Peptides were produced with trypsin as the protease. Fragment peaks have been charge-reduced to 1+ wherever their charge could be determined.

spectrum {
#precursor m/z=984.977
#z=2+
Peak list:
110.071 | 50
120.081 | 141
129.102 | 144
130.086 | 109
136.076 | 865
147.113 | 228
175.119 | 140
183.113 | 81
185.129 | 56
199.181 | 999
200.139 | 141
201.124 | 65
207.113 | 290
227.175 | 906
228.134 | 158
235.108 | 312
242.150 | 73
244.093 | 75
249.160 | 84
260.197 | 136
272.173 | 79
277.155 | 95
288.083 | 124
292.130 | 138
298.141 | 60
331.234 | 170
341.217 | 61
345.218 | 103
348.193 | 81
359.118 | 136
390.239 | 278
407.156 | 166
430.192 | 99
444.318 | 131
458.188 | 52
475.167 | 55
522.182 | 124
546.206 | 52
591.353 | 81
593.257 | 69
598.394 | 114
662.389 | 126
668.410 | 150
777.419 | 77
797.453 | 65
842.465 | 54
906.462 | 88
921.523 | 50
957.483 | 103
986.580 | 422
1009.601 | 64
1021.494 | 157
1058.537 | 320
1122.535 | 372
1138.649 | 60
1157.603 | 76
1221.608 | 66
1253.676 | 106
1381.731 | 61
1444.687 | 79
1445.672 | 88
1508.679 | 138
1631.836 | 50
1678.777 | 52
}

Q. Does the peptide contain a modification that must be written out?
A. Yes, oxidation on M14.

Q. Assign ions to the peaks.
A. 199.181 (a2), 227.175 (b2), 136.076 (immonium Y), 1122.535 (y10), 1058.537 (y10-CH4SO), 235.108 (internal YA), 207.113 (internal YA-CO), 390.239 (b3), 147.113 (y1), 331.234 (y3), 407.156 (internal YAGD), 1021.494 (y9), 129.102 (y1-H2O), 292.130 (internal YAG), 1508.679 (y14), 359.118 (internal AGDD), 260.197 (y2), 444.318 (y4), 662.389 (y6), 288.083 (internal GDD), 598.394 (y6-CH4SO), 130.086 (y1-NH3), 957.483 (y9-CH4SO), 277.155 (internal IY), 906.462 (y8), 249.160 (internal IY-CO), 183.113 (internal VT-H2O), 348.193 (internal IYA), 591.353 (y5), 1444.687 (y14-CH4SO), 777.419 (y7), 1157.603 (y11-CH4SO), 244.093 (internal AGD), 1221.608 (y11), 201.124 (internal VT), 185.129 (internal LA), 842.465 (y8-CH4SO), 1678.777 (y16-CH4SO)

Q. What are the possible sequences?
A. IIYAGDDVTDEDAM[Oxidation]LALK [0.99]